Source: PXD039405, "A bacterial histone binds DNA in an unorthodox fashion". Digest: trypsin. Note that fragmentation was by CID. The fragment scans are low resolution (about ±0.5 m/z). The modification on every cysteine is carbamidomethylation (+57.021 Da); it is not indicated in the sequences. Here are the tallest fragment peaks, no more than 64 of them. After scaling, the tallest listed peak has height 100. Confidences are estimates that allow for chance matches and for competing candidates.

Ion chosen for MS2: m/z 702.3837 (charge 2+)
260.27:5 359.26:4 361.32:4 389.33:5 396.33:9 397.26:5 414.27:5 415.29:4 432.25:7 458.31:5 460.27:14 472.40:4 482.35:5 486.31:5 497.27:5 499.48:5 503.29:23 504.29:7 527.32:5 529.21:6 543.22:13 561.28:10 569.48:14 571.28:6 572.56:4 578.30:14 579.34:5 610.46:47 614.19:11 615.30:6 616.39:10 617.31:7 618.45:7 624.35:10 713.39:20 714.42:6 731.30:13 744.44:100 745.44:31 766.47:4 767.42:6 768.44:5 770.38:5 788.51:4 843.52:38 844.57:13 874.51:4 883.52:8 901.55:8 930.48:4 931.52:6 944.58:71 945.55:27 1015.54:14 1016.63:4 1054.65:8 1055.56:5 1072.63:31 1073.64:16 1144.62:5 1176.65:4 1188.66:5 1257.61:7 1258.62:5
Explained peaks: 260.27 = y2, 361.32 = a4, 432.25 = a5, 460.27 = b5, 486.31 = y4-17, 503.29 = y4, 504.29 = y4+i, 543.22 = b6-18, 561.28 = b6, 610.46 = y12(2+), 616.39 = y5, 713.39 = b8-18, 714.42 = b8-18+i, 731.30 = b8, 744.44 = y7, 745.44 = y7+i, 770.38 = b9-18, 788.51 = b9, 843.52 = y8, 844.57 = y8+i, 883.52 = b10-18, 901.55 = b10, 944.58 = y9, 945.55 = y9+i, 1015.54 = b11 or y10, 1054.65 = y11-18, 1072.63 = y11, 1073.64 = y11+i, 1144.62 = b12, 1257.61 = b13, 1258.62 = b13+i
Best match: LAM[Oxidation]GATVAGLNEIK, 0.99
Elemental formula: C60H106N16O20S; Monoisotopic mass: 1402.7490 Da; Share of listed intensity explained: 74%; Bond coverage: 10 of 13; Order not fixed by the main ion series: L1-A2, G4-A5, N11-E12